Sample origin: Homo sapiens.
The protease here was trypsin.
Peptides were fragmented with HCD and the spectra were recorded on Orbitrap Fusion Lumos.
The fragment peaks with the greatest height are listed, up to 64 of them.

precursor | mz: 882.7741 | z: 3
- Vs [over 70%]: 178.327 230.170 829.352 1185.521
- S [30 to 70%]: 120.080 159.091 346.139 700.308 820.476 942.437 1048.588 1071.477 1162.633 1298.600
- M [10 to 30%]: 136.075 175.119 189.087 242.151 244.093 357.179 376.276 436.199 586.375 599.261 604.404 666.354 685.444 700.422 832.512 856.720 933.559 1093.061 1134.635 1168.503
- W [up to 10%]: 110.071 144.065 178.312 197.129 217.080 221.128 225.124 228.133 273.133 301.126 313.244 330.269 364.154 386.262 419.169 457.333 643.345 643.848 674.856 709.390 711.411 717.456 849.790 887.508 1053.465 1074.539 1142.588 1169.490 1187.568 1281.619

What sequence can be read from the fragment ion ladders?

Precursor record: m/z 882.7741 | charge 3+ | neutral mass 2645.300 Da.

y-ion ladder, read starting at the C-terminus, from H2O plus a proton (19.018):
y1 175.119: +156.101 = R
y3 436.199: +261.080 = a gap (could be C(+57.02) + T, or M(+15.99) + N, in either order)
y4 599.261: +163.062 = Y
y5 700.308: +101.047 = T
y6 829.352: +129.044 = E
y7 942.437: +113.085 = L/I
y8 1071.477: +129.040 = E
y9 1185.521: +114.044 = N
y10 1298.600: +113.079 = L/I
End of the y ladder to MH+: 1347.71 = a gap, left open

Reading from the N-terminal end, the b series starts at a proton (1.007):
b2 217.080: +216.073 = a gap (could be D + T, or E + S, in either order)
b3 364.154: +147.074 = F
b5 820.476: +456.322 = a gap (could be K(+229.16) + V, in either order)
b6 933.559: +113.083 = L/I
b7 1048.588: +115.029 = D
b8 1162.633: +114.045 = N

Joining the ladders at b 1162.633 and y 1298.600: 186.08 = W

That gives <gap 216.073>F<gap 456.322>LDNWLNELETY<gap 261.080>R; these steps do not settle the rest. Leu and Ile weigh the same, so both are written L.

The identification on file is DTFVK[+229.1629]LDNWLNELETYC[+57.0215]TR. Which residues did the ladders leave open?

216.073 Da is DT, whose residues add up to 216.075.
456.322 Da is VK[+229.1629], whose residues add up to 456.326.
261.080 Da is C[+57.0215]T, whose residues add up to 261.078.
The whole peptide comes to 2645.300 Da, against 2645.300 measured.

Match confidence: high
Annotation: y9 (1185.521), y6 (829.352), tag ion (230.170), immonium W (159.091), immonium F (120.080), y7 (942.437), y5 (700.308), b7 (1048.588), b8 (1162.633), b3-H2O (346.139), y10 (1298.600), b5 (820.476), y8 (1071.477), y4 (599.261), immonium Y (136.075), int FVK[+229.1629] (604.404), b6 (933.559), y9-NH3 (1168.503), int K[+229.1629]LD (586.375), y1 (175.119), y3 (436.199), int VK[+229.1629]LD (685.444), a2 (189.087), int NE (244.093), a8 (1134.635), int LNE (357.179), b9-NH3²⁺ (666.354), int K[+229.1629]LDN (700.422), b2 (217.080), y8-H2O (1053.465), b3 (364.154), int VK[+229.1629] (457.333), y3-NH3 (419.169), b9²⁺ (674.856), int LN (228.133)